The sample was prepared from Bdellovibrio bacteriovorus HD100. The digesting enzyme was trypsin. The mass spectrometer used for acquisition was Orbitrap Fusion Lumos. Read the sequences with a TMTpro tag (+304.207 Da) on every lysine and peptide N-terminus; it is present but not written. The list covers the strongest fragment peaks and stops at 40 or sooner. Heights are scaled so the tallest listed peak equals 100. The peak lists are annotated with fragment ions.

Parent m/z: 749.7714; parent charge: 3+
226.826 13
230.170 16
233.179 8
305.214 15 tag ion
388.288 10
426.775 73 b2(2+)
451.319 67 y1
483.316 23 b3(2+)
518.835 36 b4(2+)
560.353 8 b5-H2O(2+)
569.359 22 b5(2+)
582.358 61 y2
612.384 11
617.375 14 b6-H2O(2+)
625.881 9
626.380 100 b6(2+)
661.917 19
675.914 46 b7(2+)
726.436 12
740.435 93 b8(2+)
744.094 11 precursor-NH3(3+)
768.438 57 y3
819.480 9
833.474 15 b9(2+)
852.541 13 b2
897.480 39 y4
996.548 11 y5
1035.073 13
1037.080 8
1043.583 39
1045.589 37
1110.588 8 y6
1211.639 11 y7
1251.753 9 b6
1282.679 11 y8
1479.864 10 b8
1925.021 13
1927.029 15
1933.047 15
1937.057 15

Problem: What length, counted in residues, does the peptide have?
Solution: Number of residues: 11.

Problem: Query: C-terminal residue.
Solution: Lysine, written K.

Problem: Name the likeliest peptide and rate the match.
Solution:
- KDIATNVEWMK: 99%